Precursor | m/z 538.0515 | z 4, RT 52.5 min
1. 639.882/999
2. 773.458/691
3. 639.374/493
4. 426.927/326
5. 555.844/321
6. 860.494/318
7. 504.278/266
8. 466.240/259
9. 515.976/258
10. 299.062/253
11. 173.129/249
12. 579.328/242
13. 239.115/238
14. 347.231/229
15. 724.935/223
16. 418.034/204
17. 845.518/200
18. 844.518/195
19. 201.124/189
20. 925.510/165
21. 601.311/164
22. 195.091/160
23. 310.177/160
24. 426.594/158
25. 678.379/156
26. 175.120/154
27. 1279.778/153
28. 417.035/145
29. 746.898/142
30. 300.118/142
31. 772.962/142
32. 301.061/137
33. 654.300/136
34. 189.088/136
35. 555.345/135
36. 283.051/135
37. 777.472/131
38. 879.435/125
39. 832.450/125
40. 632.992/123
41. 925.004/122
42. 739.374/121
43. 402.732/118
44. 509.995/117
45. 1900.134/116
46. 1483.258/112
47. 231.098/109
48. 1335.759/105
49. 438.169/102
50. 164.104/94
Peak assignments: 639.374 -> y12++ | 173.129 -> a2 | 347.231 -> y3 | 845.518 -> y8 isotope | 844.518 -> y8 | 201.124 -> b2 | 426.594 -> y12+++ | 772.962 -> y15++ | 555.345 -> y10++
Candidate peptides: {"ISTESSPGLPAHKGELVVSLK": "probable"}
PTMs: none
Formula: C95H161N25O31
Monoisotopic mass: 2148.1790 Da
Precursor mass error: -1.0 ppm
Intensity explained: 19%
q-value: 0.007
Precursor neutral mass: 2148.177 Da

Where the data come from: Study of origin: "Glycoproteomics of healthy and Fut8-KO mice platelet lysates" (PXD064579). Source organism: Mus musculus. Experimental condition: material: platelet lysate; extract: HILIC glycopeptide enrichment of tryptic peptides. Protein digestion was performed with trypsin. Fragmentation was carried out by HCD, with Orbitrap Exploris 480 as the instrument.